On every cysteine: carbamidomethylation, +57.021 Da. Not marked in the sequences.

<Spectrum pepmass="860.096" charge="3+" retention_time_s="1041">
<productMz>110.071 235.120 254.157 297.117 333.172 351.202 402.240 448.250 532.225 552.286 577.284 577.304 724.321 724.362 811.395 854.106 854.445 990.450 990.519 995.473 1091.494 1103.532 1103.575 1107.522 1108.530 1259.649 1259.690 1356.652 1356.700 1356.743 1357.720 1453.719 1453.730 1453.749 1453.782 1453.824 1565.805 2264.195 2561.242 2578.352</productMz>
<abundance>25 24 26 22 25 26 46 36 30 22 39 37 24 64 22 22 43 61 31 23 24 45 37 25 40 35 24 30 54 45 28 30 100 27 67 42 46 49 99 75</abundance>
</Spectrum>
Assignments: {"448.250": "y4", "577.284": "y5", "724.362": "y6", "990.450": "y8", "1103.532": "y9", "552.286": "y9 2+", "1259.649": "y11", "1356.700": "y12", "1453.749": "y13", "297.117": "b3-H2O", "532.225": "b5-NH3", "1107.522": "b10-H2O", "854.106": "prec-H2O 3+", "351.202": "internal-PPGV", "110.071": "imm H", "854.445": "prec-H2O 3+ isotope"}
Best hit: QADPHGKYDLPPGVLEHFETATR
How sure: 0.90
Modifications: none
Formula: C115H172N32O36
Monoisotopic mass: 2577.2612 Da
Share of listed intensity explained: 37%
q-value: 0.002
Observed mass: 2577.266 Da

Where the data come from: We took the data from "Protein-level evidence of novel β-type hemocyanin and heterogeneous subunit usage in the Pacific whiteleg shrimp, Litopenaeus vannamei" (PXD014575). Organism: Penaeus vannamei. The study asks whether hemocyanin isoforms predicted from the genome of the Pacific whiteleg shrimp, including a β-type subunit, are present as proteins, and how they are arranged in hexamer and dodecamer oligomers. Hemocyanin oligomer fractions from shrimp hemolymph were separated by size-exclusion HPLC, and each fraction was analysed by LC-MS/MS to identify its subunit isoforms. Conditions of this sample: material: hemolymph. Protease used: trypsin. Spectra from TripleTOF 5600.